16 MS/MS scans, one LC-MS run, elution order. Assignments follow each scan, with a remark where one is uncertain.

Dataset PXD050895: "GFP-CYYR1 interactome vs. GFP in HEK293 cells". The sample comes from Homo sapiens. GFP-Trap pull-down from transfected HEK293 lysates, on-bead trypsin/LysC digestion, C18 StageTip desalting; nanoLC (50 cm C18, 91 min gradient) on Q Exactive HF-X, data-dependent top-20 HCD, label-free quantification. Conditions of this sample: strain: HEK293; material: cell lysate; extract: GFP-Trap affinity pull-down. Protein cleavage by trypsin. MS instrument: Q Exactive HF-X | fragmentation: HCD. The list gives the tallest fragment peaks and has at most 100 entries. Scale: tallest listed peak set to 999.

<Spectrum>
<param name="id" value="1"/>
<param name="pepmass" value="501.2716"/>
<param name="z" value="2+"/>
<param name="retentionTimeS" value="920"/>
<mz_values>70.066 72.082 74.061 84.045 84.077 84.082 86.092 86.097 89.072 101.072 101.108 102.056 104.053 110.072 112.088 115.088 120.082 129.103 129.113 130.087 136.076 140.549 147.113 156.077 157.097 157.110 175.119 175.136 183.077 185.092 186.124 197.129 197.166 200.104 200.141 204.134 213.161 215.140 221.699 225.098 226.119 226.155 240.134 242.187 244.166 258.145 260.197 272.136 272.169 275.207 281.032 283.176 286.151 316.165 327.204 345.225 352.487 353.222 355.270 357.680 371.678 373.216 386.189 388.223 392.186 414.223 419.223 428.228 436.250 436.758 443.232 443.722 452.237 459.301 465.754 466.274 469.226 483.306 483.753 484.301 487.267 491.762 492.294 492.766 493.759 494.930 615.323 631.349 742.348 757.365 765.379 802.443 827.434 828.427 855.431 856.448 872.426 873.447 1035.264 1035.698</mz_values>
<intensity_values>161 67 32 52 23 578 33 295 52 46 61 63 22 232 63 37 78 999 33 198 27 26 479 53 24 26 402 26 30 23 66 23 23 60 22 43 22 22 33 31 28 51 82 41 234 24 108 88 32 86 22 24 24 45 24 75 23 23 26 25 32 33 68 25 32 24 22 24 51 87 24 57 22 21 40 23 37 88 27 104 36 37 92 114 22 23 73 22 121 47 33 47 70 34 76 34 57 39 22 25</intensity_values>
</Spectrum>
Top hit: no reliable match

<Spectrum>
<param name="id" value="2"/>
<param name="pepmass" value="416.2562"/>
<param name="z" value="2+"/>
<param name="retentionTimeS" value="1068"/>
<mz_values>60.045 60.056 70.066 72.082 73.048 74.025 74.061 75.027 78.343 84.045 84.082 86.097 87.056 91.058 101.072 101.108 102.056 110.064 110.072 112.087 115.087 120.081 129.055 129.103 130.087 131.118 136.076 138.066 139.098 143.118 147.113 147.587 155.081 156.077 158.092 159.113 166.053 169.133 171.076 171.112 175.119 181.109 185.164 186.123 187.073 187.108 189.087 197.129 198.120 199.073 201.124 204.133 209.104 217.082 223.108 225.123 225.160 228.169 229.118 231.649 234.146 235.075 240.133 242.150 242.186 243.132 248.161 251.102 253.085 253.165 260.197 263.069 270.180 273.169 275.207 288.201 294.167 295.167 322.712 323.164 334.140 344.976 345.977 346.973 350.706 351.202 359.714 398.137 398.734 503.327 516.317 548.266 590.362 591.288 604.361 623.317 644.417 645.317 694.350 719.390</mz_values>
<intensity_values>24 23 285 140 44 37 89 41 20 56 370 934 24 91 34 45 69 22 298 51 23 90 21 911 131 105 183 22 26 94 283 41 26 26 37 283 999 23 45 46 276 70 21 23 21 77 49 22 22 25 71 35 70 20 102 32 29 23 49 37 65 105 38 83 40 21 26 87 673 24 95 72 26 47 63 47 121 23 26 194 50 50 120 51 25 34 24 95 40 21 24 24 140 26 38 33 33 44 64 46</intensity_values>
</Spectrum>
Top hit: [Acetyl]-AKSLRSK
Assignment confidence: 0.35
Other possibilities: QIRISSK (0.10)
Peaks accounted for (top candidate): S immonium at 60.05 | K-NH3 immonium at 84.08 | L/I immonium at 86.10 | K immonium at 101.11 | R-NH3 immonium at 112.09 | y1-H2O at 129.10 | y1-NH3 at 130.09 | y1 at 147.11 | b2-NH3 at 225.12 | y2 at 234.15 | b2 at 242.15 | y4 at 503.33 | y5 at 590.36

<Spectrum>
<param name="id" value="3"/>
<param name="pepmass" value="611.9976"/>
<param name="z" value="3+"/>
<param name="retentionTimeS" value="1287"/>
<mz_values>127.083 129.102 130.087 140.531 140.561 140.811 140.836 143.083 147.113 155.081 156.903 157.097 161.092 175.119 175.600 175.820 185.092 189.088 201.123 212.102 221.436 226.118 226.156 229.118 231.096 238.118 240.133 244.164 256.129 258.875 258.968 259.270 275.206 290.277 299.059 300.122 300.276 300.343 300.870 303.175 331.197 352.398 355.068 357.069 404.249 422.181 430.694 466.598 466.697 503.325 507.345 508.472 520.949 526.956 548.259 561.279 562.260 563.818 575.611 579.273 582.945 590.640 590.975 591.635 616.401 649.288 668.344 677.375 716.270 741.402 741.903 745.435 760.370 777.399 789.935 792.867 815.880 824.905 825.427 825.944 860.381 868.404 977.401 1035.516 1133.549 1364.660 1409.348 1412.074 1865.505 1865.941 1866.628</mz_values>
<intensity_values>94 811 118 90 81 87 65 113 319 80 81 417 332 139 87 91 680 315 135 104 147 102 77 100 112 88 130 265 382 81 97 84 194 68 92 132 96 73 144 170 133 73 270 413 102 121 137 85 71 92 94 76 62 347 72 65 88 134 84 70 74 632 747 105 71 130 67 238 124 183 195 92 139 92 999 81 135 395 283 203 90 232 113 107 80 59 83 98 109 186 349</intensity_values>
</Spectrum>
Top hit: SPAPGAPTRSPSTPAKSPK
Assignment confidence: 0.90
Theoretical neutral mass: 1832.9745 Da
Peaks accounted for: y1-H2O at 129.10 | y1-NH3 at 130.09 | y1 at 147.11 | a2 at 157.10 | b2 at 185.09 | int. APG at 226.12 | y2-H2O at 226.16 | b3-H2O at 238.12 | y2 at 244.16 | b3 at 256.13 | y3 at 331.20 | y16 3+ at 526.96 | y13 2+ at 677.38 | y15 2+ at 741.40 | y15 2+ isotope at 741.90 | y16 2+ at 789.94
Probable second peptide in the scan: STSHTSDFNPNSGSDQR, 3+, precursor 612.93. Ions: y1 at 175.12 | b2 at 189.09 | y2 at 303.18 | y5 at 562.26 | y6 at 649.29 | y8 at 860.38 | b9 at 977.40

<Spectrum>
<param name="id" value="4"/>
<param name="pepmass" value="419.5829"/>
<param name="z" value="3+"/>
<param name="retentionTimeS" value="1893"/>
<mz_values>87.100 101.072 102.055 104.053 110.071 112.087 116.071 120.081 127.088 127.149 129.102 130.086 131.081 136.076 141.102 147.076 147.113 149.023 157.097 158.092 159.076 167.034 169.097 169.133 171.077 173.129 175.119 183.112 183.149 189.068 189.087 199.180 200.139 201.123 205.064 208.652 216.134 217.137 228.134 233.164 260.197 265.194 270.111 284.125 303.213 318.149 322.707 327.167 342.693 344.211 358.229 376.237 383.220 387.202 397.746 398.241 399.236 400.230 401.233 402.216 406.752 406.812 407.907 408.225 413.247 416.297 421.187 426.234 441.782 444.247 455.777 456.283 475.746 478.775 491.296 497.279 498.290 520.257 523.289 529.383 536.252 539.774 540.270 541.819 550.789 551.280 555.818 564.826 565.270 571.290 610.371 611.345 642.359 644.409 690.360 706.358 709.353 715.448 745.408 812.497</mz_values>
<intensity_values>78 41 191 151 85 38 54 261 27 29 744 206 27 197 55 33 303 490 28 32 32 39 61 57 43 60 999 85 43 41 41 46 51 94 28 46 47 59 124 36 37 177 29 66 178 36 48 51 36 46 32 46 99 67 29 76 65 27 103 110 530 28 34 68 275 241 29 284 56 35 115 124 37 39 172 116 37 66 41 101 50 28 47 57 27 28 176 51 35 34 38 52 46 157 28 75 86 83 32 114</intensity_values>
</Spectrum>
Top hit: ESKVPADLLKR with an M+1 precursor
Assignment confidence: 0.90
Theoretical neutral mass: 1254.7296 Da
Peaks accounted for: a1 at 102.06 | R-NH3 immonium at 112.09 | y1-NH3 at 158.09 | y1 at 175.12 | a2 at 189.09 | y3-NH3 2+ at 200.14 | y3 2+ at 208.65 | y4 2+ at 265.19 | int. PAD at 284.13 | y2 at 303.21 | y5 2+ at 322.71 | b3-H2O at 327.17 | y6 2+ at 358.23 | y10 3+ at 376.24 | y7-H2O 2+ at 397.75 | y7-NH3 2+ at 398.24 | y7 2+ at 406.75 | prec-H2O 3+ at 413.25 | y3 at 416.30 | b4-H2O at 426.23 | b4 at 444.25 | y8 2+ at 456.28 | b5-H2O at 523.29 | y4 at 529.38 | y5 at 644.41 | b7-H2O at 709.35 | y6 at 715.45 | y7 at 812.50
Probable second peptide in the scan: M[Oxidation]GLVMDR, 2+, precursor 419.20. Ions: b2 at 205.06 | b3 at 318.15 | y3 at 421.19 | y4 at 520.26 | y6 at 690.36

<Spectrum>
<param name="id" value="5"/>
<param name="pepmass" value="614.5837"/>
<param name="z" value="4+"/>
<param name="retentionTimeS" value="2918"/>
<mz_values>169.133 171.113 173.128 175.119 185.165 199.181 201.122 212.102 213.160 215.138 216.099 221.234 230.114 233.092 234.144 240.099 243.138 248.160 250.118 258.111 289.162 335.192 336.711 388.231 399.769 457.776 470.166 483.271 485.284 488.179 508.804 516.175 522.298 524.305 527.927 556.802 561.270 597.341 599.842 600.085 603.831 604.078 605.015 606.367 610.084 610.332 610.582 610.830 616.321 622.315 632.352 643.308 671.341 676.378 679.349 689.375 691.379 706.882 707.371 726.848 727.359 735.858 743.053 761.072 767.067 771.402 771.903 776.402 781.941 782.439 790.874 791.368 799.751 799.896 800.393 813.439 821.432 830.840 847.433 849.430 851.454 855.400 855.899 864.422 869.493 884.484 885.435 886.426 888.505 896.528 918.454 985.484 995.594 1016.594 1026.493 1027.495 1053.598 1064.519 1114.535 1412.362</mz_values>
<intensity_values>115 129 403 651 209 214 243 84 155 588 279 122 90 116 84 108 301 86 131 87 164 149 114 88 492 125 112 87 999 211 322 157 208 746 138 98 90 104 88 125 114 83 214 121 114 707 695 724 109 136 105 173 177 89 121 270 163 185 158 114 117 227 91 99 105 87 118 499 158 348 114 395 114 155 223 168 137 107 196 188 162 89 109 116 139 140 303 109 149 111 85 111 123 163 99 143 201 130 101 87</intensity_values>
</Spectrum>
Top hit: none found

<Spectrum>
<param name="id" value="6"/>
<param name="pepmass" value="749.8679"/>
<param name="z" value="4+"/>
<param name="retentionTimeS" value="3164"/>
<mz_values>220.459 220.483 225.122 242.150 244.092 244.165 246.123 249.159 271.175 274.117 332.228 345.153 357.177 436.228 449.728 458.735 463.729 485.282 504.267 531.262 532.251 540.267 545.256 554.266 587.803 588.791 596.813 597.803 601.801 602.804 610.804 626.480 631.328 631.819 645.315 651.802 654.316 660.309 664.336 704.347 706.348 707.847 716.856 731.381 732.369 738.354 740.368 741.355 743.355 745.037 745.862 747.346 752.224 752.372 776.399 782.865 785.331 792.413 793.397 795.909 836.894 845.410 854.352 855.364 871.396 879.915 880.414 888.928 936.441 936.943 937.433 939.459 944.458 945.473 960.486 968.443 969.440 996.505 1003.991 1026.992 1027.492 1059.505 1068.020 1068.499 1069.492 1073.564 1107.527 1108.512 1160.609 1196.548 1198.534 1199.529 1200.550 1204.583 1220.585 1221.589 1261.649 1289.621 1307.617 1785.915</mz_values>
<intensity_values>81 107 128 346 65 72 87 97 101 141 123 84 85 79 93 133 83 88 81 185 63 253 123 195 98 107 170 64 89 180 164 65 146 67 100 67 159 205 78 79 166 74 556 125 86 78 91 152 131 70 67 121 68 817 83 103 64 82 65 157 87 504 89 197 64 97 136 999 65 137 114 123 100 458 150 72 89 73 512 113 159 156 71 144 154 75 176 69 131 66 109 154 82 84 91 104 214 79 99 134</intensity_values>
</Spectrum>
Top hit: no reliable match

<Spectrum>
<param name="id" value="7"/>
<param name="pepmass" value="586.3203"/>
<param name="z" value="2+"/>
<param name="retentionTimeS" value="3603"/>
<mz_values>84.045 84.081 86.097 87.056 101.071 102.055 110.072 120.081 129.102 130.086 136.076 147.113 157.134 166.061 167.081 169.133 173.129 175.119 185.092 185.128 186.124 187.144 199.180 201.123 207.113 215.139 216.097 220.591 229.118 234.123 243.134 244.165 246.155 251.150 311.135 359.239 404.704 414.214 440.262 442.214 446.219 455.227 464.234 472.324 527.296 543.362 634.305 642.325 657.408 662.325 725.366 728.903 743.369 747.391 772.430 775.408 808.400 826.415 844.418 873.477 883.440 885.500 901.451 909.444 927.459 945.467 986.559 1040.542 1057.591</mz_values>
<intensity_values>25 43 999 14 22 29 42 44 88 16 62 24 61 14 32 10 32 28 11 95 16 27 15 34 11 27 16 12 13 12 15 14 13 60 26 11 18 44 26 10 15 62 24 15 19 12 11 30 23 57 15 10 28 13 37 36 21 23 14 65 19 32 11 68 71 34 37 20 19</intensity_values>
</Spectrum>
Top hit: unidentified
Several fragments fit a peptide of similar m/z: IALTDNALIAR, 2+, precursor 585.85. Ions: y1 at 175.12 | b2 at 185.13 | y2 at 246.16 | y3 at 359.24 | y4 at 472.32 | y5 at 543.36 | y6 at 657.41 | y7 at 772.43 | y8 at 873.48 | y9 at 986.56

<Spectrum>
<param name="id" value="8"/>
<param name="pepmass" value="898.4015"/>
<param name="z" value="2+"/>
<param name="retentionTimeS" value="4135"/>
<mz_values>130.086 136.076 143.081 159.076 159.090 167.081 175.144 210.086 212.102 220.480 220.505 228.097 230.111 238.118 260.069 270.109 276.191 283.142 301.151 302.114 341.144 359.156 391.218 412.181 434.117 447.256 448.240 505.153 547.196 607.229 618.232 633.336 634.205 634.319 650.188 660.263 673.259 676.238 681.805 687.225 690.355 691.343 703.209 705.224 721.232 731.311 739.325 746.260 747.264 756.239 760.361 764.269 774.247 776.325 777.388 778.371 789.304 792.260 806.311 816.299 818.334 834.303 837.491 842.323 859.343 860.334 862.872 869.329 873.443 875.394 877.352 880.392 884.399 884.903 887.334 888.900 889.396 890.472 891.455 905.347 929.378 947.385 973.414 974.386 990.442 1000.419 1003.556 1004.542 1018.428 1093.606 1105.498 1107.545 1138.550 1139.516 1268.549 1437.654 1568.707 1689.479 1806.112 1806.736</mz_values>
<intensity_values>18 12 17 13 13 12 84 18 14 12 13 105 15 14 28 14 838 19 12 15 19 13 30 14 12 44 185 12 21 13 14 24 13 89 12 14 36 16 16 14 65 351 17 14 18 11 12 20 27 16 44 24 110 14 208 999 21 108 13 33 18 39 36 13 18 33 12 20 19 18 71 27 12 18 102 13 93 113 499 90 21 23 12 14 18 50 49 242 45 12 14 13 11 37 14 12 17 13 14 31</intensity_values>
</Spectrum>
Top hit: unknown

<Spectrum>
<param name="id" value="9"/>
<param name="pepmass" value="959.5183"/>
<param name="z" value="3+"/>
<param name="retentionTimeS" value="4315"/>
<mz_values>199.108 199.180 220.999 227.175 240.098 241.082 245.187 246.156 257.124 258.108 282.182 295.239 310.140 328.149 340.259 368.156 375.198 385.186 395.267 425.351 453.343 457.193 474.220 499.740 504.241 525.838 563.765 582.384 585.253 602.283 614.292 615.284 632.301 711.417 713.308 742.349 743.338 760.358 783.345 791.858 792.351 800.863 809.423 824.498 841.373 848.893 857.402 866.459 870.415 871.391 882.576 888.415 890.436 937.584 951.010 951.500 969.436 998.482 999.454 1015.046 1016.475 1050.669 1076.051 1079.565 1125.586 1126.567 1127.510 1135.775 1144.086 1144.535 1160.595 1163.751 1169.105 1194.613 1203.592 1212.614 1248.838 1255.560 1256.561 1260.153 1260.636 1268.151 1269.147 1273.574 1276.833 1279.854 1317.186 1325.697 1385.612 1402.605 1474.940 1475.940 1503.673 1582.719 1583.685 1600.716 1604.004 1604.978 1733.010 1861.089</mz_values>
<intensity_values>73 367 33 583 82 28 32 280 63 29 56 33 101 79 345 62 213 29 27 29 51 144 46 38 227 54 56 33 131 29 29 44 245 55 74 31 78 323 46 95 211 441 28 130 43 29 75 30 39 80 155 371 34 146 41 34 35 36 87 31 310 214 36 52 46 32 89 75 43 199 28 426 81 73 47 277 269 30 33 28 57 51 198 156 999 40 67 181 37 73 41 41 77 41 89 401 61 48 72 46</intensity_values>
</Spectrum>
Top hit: no reliable match

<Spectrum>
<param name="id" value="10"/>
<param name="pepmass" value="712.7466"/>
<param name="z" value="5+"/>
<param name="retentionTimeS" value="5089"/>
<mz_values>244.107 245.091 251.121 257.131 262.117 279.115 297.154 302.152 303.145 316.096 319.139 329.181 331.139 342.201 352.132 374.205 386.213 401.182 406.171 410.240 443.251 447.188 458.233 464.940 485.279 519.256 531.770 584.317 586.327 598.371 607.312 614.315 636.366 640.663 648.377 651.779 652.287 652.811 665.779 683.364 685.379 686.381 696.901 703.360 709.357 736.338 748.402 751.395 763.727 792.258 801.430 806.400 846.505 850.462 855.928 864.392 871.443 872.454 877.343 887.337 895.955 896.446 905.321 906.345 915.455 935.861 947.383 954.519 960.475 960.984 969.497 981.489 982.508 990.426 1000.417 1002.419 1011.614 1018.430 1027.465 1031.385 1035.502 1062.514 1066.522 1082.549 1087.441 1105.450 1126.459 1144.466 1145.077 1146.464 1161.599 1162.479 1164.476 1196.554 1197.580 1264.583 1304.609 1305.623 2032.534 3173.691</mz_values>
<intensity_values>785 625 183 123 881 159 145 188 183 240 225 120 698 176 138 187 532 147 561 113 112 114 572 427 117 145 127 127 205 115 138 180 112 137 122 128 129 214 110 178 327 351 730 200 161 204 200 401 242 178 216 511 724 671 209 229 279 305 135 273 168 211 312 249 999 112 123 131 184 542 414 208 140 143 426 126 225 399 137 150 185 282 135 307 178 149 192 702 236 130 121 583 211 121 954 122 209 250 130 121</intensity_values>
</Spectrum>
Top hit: none found

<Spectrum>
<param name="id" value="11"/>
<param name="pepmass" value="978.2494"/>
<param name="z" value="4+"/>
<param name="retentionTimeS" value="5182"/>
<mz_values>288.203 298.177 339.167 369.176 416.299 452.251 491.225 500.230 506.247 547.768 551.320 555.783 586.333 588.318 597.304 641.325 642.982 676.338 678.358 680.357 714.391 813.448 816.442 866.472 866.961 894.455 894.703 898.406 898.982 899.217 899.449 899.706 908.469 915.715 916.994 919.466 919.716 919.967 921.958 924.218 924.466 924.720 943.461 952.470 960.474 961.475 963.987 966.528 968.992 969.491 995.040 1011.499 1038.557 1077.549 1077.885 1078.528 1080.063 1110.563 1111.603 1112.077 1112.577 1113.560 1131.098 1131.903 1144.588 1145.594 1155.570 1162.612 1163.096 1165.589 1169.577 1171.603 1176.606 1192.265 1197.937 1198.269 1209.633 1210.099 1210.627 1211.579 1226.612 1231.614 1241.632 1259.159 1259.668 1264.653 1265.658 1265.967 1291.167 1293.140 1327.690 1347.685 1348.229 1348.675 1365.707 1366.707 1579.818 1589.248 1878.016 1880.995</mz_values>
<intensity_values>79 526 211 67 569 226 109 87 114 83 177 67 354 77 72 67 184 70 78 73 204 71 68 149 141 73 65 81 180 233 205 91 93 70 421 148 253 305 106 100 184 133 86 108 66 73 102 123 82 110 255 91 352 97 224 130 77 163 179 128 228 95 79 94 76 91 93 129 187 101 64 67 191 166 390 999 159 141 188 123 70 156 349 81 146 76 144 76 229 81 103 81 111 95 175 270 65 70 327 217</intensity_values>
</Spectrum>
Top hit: no reliable match

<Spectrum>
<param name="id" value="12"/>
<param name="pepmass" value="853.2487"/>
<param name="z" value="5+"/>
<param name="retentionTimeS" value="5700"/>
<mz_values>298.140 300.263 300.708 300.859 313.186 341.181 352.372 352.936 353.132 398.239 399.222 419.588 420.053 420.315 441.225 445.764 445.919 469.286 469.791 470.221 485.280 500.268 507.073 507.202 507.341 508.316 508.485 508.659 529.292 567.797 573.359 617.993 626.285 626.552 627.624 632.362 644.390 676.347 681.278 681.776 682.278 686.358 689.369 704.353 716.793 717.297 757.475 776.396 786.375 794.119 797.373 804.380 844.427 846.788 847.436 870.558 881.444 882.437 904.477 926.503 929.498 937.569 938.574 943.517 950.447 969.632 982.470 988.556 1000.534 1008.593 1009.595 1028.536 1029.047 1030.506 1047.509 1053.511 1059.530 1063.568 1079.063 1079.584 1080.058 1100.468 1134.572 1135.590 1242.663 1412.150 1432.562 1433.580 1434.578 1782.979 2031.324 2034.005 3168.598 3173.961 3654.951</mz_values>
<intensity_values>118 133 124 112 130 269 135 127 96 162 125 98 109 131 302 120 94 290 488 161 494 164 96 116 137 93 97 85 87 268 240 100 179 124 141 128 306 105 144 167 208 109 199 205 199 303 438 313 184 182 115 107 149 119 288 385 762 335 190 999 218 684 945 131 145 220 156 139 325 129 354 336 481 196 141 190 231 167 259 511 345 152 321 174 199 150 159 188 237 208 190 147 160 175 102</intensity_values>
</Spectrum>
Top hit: unassigned

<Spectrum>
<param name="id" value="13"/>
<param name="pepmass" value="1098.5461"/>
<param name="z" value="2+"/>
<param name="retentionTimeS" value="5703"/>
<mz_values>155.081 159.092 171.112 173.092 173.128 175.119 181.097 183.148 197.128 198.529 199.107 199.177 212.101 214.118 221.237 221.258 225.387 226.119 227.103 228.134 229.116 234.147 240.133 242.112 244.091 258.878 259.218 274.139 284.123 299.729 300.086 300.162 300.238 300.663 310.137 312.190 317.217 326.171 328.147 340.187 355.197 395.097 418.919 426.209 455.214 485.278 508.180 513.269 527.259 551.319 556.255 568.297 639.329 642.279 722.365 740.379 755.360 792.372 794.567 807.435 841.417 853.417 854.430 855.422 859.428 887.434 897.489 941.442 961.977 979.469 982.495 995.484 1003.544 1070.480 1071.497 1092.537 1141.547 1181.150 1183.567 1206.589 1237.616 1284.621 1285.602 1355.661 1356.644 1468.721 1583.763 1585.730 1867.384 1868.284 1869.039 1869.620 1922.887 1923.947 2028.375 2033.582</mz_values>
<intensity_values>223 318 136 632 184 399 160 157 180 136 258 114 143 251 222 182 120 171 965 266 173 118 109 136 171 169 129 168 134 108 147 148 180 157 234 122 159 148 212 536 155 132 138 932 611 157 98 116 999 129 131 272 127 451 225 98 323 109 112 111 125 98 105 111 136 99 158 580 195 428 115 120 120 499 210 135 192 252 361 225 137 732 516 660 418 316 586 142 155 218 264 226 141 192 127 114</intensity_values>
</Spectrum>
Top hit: no reliable match

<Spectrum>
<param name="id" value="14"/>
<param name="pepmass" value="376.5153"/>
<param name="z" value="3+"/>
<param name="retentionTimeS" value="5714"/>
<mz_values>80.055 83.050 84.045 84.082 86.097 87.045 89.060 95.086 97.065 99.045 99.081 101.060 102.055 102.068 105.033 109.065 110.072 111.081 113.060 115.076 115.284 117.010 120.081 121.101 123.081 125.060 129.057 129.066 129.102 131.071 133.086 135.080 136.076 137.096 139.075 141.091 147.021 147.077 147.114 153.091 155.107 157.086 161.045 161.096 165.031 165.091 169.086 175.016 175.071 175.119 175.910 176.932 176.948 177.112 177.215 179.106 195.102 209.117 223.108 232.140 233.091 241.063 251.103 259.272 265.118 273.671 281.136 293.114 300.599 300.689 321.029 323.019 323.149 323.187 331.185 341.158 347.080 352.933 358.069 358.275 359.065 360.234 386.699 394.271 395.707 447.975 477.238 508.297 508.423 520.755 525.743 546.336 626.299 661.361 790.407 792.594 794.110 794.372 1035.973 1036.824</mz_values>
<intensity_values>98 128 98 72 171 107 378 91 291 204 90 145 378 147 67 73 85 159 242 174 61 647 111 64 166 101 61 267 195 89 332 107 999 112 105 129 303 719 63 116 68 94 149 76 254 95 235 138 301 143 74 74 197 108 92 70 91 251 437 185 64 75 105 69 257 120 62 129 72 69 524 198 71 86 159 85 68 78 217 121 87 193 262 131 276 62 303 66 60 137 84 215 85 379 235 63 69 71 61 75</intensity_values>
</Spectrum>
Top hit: unknown

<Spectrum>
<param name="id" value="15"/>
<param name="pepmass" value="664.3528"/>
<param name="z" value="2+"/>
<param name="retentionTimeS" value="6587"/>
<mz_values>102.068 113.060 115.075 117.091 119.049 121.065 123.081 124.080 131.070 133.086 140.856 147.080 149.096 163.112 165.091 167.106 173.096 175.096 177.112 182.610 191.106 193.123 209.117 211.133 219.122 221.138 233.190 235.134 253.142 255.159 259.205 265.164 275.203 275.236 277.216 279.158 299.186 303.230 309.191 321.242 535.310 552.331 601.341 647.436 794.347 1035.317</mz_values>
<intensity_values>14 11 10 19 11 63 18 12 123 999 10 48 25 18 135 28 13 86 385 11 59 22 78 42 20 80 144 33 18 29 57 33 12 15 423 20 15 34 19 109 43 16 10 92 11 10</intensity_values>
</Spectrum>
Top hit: no confident match

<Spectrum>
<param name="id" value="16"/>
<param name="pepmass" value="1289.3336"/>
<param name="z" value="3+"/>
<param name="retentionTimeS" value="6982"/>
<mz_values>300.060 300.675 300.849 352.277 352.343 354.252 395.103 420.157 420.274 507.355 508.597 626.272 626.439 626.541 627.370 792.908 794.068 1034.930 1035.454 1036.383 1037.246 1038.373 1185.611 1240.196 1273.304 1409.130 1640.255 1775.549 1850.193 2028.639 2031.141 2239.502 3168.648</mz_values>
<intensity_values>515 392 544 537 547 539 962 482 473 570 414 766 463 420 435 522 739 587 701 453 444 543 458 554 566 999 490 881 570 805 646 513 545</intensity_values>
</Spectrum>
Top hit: no reliable match